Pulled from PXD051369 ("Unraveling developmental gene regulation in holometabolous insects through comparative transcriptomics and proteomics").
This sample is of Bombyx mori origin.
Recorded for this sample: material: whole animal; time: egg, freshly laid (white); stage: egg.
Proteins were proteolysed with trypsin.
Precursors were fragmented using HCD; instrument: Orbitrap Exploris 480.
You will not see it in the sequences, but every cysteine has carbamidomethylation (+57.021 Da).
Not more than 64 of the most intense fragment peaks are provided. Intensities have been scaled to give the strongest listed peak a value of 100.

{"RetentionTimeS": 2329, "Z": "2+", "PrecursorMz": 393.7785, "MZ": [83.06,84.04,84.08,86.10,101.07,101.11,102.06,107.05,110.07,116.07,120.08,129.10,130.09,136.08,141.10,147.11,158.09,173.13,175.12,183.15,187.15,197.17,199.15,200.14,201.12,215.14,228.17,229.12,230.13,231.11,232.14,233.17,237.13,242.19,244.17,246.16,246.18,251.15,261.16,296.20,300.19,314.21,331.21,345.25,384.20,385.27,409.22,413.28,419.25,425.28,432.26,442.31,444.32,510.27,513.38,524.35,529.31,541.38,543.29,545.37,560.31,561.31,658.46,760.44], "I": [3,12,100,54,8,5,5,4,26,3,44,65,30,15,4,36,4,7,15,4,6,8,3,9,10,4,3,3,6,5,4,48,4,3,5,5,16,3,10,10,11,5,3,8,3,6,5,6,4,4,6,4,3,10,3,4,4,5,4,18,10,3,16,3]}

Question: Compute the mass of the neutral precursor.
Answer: 785.542 Da. Working: subtract the proton mass 1.00728 from the m/z, then multiply by 2.

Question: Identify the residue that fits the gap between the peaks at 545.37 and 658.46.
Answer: For a gap of 113.09, the match is leucine or isoleucine (L/I), with residue mass 113.08.

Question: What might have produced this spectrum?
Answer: KLTVVVK, probability 99%

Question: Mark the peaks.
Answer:
mz,ion
84.08,immonium K-17
86.10,immonium L/I
101.11,a1
129.10,y1-18
130.09,y1-17
147.11,y1
228.17,y2-18
242.19,b2
246.18,y2
296.20,LTV-18 internal
300.19,TVV internal
314.21,LTV internal
345.25,y3
385.27,precursor-17^2+
413.28,LTVV internal
425.28,b4-17
442.31,b4
444.32,y4
513.38,a5
524.35,b5-17
541.38,b5
545.37,y5
658.46,y6

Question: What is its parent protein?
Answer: Large ribosomal subunit protein eL6 (A0A8R2C754), residues 68 to 74; number of other genes with the same peptide: 1.

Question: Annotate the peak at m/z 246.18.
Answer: The ion observed at m/z 246.18 is y2. It represents the last 2 residues (VK), charge 1+.

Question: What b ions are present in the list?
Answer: b2, b4 and b5.